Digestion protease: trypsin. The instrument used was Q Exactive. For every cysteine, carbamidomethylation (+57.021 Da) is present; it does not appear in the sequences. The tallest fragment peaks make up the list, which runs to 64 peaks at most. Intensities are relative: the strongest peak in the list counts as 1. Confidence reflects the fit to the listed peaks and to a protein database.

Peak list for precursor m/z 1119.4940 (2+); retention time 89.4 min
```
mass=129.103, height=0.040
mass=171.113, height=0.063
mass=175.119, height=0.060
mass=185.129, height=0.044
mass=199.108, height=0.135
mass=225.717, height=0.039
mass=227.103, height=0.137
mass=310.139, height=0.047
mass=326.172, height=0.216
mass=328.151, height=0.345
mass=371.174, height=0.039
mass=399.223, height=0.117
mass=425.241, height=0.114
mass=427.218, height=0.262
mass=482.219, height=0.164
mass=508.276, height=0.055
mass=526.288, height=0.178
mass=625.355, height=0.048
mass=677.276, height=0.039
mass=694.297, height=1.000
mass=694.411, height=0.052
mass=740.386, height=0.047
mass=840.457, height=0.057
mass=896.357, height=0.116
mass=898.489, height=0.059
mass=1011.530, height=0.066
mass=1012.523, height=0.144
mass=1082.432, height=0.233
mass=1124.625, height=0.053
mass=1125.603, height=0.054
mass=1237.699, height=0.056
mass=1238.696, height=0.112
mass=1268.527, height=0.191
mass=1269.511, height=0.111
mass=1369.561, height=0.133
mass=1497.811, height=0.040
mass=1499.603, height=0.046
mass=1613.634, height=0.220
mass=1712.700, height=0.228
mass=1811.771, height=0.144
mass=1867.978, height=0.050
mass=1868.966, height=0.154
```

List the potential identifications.
TPEVVVDETWWSDPDFCR (prob. 0.99)

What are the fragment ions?
y5+: 694.297
b3+: 328.151
b4+: 427.218
y8+: 1082.432
y13+: 1712.700
y12+: 1613.634
internal PEV: 326.172
y9+: 1268.527
b5+: 526.288
y3+: 482.219
y14+: 1811.771
internal PE: 227.103
b2+: 199.108
y10+: 1369.561
a4+: 399.223
y7+: 896.357
internal PEVV: 425.241
a2+: 171.113
y1+: 175.119
b5-H2O+: 508.276
b6+: 625.355
b7+: 740.386
b3-H2O+: 310.139
y5-NH3+: 677.276